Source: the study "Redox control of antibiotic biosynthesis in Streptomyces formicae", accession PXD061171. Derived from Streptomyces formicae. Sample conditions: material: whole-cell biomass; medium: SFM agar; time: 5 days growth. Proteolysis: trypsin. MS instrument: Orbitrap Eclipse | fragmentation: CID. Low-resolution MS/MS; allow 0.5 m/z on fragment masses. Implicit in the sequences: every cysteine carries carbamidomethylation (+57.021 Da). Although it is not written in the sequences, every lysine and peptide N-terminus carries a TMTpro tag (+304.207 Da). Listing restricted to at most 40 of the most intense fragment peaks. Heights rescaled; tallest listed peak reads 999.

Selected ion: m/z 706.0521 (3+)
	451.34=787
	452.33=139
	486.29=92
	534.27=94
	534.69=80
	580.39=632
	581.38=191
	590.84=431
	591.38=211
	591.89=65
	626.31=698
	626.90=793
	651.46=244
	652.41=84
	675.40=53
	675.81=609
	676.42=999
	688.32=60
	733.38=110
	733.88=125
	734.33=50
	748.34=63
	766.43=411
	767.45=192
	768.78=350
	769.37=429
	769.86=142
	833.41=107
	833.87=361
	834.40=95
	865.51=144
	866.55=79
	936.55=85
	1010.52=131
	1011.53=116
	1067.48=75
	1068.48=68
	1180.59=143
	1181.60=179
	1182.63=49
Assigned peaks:
451.34	y1+
626.31	b9++ or a3+
580.39	y2+
675.81	b10++
590.84	b8++
769.37	b12++
766.43	y4+
833.87	b13++
651.46	y3+
767.45	y4+ iso1
581.38	y2+ iso1
865.51	y5+
1180.59	b8+
1010.52	b6+
733.88	b11++
534.27	b7++
936.55	y6+
652.41	y3+ iso1
866.55	y5+ iso1
1067.48	b7+
748.34	y4-H2O+
Putative peptide: FDSENIGIAVDAEK, 99%
Elemental formula: C81[13C]14H152N18[15N]4O31
Calculated mass: 2115.1345 Da
Bonds covered: 8 of 13
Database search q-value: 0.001
Protein match: Dihydrolipoamide acetyltransferase component of pyruvate dehydrogenase complex (KY5_2166, A0A291Q6W9)
Protein positions: 443-456
Protein's organism: Streptomyces formicae
Neutral mass: 2115.134 Da
Specificity: one end was not made by the enzyme
Order taken from the database: F1-I6